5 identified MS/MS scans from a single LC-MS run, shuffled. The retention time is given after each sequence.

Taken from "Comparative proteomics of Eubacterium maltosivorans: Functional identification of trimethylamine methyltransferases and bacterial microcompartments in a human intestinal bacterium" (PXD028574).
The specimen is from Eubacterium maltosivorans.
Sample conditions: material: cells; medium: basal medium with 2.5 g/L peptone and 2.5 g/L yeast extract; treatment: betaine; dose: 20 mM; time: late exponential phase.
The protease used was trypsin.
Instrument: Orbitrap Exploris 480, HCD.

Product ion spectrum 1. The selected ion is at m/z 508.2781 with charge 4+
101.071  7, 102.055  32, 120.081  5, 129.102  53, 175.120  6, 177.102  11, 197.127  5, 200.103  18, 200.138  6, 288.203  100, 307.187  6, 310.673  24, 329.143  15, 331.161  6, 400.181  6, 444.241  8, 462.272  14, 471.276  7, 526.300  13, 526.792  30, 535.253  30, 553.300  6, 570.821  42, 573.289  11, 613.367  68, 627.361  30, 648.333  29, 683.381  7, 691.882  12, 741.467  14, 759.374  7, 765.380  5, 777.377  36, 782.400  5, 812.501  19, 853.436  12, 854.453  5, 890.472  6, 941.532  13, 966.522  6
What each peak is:
y2: 288.203
y5: 613.367
y10^2: 570.821
b7: 777.377
immonium E: 102.055
b5: 535.253
y11^2: 627.361
y9-NH3^2: 526.792
b6: 648.333
y7: 812.501
internal AQ: 200.103
internal AQE: 329.143
y6: 741.467
y8-H2O^2: 462.272
y8: 941.532
y9-H2O^2: 526.300
y12^2: 691.882
a2: 177.102
b7-H2O: 759.374
immonium Q: 101.071
y8^2: 471.276
y12-NH3^2: 683.381
y1: 175.120
internal AQEA: 400.181
internal KSD: 331.161
b8: 890.472
y5^2: 307.187
internal AK: 200.138
immonium F: 120.081
Match: GFKSDIEIAQEAKPLDIR
Probability correct: 0.99
Recorded at 27.9 min

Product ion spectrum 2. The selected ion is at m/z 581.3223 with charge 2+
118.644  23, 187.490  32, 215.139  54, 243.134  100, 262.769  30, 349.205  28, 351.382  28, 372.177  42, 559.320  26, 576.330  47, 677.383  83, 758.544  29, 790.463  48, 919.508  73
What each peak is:
b2: 243.134
y6: 677.383
y8: 919.508
a2: 215.139
y7: 790.463
y5: 576.330
b3: 372.177
y3: 349.205
Match: IEELTQVTTK
Probability correct: 0.99
Recorded at 14.6 min

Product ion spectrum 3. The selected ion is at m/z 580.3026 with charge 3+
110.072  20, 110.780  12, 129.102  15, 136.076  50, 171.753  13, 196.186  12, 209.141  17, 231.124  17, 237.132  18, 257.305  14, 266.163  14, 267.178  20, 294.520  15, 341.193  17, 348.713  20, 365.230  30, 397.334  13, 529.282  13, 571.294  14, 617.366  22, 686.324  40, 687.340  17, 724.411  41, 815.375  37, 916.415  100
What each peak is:
y8: 916.415
immonium Y: 136.076
b6: 724.411
y6: 686.324
y7: 815.375
b3: 365.230
immonium H: 110.072
internal HV: 237.132
internal HV-CO: 209.141
y3: 341.193
y1-H2O: 129.102
y5: 571.294
b2: 266.163
Match: KHVPVYVTEDMVGHK
Probability correct: 0.99
Recorded at 20.7 min

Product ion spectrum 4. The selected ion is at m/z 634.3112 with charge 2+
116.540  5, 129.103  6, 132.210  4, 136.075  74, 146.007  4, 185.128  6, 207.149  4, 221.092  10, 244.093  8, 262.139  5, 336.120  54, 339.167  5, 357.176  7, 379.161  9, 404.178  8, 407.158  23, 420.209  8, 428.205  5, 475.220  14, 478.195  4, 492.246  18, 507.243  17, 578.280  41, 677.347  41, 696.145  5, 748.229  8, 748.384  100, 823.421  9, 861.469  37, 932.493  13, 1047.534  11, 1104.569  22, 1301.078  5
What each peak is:
y8: 748.384
immonium Y: 136.075
b3: 336.120
y6: 578.280
y7: 677.347
y9: 861.469
b4: 407.158
y5: 507.243
y11: 1047.534
b2: 221.092
a4: 379.161
internal GDA: 244.093
y4: 420.209
internal GDAL: 357.176
y1-H2O: 129.103
internal AL: 185.128
y2: 262.139
Match: YGDALAVASSADK
Probability correct: 0.99
Recorded at 16.2 min

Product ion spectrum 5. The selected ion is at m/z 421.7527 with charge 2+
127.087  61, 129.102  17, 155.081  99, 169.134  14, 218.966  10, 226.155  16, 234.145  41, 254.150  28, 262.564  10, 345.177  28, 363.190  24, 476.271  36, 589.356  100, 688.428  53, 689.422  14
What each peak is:
y5: 589.356
b2: 155.081
a2: 127.087
y6: 688.428
y2: 234.145
y4: 476.271
y3-H2O: 345.177
b3: 254.150
y3: 363.190
y1-H2O: 129.102
a3: 226.155
Match: GPVLIESK
Probability correct: 0.99
Recorded at 11.5 min